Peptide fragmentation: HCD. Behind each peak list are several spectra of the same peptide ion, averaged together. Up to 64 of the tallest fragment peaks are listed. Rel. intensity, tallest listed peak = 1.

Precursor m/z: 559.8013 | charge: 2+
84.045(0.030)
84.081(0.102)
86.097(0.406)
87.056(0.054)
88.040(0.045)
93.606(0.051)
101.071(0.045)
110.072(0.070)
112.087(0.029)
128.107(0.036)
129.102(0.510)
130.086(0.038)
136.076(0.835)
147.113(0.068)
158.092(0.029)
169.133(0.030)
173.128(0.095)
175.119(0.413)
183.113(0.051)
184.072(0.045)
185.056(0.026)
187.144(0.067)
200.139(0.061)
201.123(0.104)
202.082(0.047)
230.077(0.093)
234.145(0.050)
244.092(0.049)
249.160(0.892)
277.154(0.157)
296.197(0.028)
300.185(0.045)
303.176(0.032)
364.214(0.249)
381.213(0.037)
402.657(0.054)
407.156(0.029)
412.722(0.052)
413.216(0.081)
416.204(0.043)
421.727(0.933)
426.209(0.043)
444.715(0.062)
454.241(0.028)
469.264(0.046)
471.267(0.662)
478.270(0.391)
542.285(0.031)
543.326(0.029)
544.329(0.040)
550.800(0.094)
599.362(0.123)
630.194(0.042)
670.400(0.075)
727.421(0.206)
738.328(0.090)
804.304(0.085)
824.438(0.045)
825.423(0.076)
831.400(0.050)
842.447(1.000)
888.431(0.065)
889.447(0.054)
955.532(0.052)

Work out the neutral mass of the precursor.
1117.588 Da, obtained as 2 × (m/z − 1.00728).

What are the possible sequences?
{"YLN(deam)GAKPAGAR": 0.99}

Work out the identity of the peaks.
84.08 immonium K-NH3, 86.10 immonium L/I, 112.09 immonium R-NH3, 136.08 immonium Y, 158.09 y1-NH3, 175.12 y1, 200.14 int AK, 244.09 int N(deam)GA, 249.16 a2, 277.15 b2, 300.19 y6 2+, 303.18 y3, 364.21 y8 2+, 413.22 y9-NH3 2+, 421.73 y9 2+, 454.24 y5-NH3, 471.27 y5, 478.27 y10 2+, 550.80 p-H2O 2+, 599.36 y6, 670.40 y7, 727.42 y8, 825.42 y9-NH3, 842.45 y9, 955.53 y10

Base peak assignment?
Ion: y9. m/z: 842.447. Corresponds to the last 9 residues (NGAKPAGAR), charge 1+.